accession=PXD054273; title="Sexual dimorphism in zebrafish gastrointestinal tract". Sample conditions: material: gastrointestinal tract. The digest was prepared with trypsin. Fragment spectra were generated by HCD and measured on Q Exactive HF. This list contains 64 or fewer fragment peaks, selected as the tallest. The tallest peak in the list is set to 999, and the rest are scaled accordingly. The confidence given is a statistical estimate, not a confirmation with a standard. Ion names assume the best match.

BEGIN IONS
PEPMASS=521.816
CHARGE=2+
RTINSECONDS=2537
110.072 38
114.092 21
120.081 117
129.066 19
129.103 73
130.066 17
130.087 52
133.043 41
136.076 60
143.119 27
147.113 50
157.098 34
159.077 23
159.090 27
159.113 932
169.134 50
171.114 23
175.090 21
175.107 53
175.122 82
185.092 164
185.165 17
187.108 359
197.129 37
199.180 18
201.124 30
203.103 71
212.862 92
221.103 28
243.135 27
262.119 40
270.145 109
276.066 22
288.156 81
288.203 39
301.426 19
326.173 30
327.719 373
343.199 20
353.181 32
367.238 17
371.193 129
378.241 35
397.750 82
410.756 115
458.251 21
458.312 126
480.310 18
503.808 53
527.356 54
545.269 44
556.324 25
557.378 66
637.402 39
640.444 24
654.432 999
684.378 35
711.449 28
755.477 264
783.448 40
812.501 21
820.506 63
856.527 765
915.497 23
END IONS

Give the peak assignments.
- VG-CO internal, 129.103
- GI-CO internal, 143.119
- VG internal, 157.098
- a2, 159.113
- PV-CO internal, 169.134
- GI internal, 171.114
- TT-CO internal, 175.107
- TT-H2O internal, 185.092
- b2, 187.108
- PV internal, 197.129
- VT internal, 201.124
- TT internal, 203.103
- b3-H2O, 270.145
- b3, 288.156
- y2, 288.203
- y6^2, 327.719
- b4-H2O, 371.193
- y7^2, 378.241
- y4, 458.312
- y5, 557.378
- y6-NH3, 637.402
- y6, 654.432
- y7, 755.477
- y8, 856.527

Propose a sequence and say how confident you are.
SVTTPVGIIR, confident, 99%